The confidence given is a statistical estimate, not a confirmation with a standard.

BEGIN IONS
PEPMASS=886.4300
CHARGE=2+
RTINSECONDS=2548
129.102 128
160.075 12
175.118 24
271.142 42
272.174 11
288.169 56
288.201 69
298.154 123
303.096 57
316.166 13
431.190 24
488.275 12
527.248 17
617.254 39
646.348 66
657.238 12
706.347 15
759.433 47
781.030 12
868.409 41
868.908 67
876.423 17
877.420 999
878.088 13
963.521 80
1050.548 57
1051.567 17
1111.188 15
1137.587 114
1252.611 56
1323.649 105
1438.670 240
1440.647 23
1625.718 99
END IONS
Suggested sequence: [+42.0106]-KYDADSSGFISAAELR (almost certain)
Modified residues: acetylation on the N-terminus
Cleavages seen: 11 of 15
Protein's organism: Homo sapiens
Measured neutral mass: 1770.845 Da
Explained peaks:
175.118,y1
288.201,y2
316.166,b2-H2O
431.190,b3-H2O
488.275,y4
617.254,b5-H2O
646.348,y6
759.433,y7
877.420,prec-H2O++
963.521,y9
1050.548,y10
1137.587,y11
1252.611,y12
1323.649,y13
1438.670,y14

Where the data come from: Organism of origin: Homo sapiens. Peptides were produced with trypsin as the protease. Fragmentation was carried out by HCD.